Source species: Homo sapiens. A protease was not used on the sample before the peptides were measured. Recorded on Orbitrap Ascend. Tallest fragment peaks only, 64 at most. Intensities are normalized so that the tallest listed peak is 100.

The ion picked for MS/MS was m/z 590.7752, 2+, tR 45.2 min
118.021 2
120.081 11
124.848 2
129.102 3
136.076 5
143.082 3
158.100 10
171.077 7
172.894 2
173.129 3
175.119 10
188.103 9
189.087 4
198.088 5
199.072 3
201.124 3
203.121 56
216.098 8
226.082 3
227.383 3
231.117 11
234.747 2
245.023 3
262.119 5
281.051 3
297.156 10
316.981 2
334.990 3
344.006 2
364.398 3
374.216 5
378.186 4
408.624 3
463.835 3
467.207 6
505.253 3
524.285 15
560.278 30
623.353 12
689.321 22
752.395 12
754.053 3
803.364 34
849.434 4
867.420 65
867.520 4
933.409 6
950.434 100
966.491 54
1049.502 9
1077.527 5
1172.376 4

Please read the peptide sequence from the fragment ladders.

Neutral mass 1179.536 Da (precursor m/z 590.7752, 2+).

Start at 19.018 (water plus a proton) and follow the y series from the C-terminus:
y1 175.119: +156.101 = R
y3 374.216: +199.097 = a gap that could be A + Q
y? 560.278: +186.062 = a gap that could be W, or A + D, or E + G
y? 689.321: +129.043 = E
y? 803.364: +114.043 = N
y? 950.434: +147.070 = F
y? 1049.502: +99.068 = V
Last y ion to whole peptide (MH+): 131.04 = M

b-ion series, N-terminus onward, starting at 1.007 (a proton):
b2 231.117: +230.110 = a gap that could be E + T, or M + V
b3 378.186: +147.069 = F

Combined: MVFNE<186.062><199.097>R. These steps give only the mass of each gap.

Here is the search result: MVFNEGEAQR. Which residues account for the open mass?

186.062 Da is GE, whose residues add up to 186.064.
199.097 Da is AQ, whose residues add up to 199.096.
Total: 1179.534 Da calculated, 1179.536 Da from the precursor.

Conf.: 99%
What each peak is: y(1)+ +R at 175.12, y(3)+ +AQ at 374.22, y(5)+ +GE at 560.28, y(6)+ +E at 689.32, y(7)+ +N at 803.36, y(8)+ +F at 950.43, y(9)+ +V at 1049.50, b(2)+ +MV at 231.12, b(3)+ +F at 378.19, y(8)-NH3+ at 933.41, y(8)-NH3++ at 467.21, a(2)+ at 203.12, FN internal at 262.12, immonium F at 120.08
Apparently also in the isolation window: NTVDEVYVSR/2 at m/z 591.29, with b(2)+ at 216.10, y(4)+ at 524.29, y(5)+ at 623.35, y(6)+ at 752.40, y(7)+ at 867.42, y(8)+ at 966.49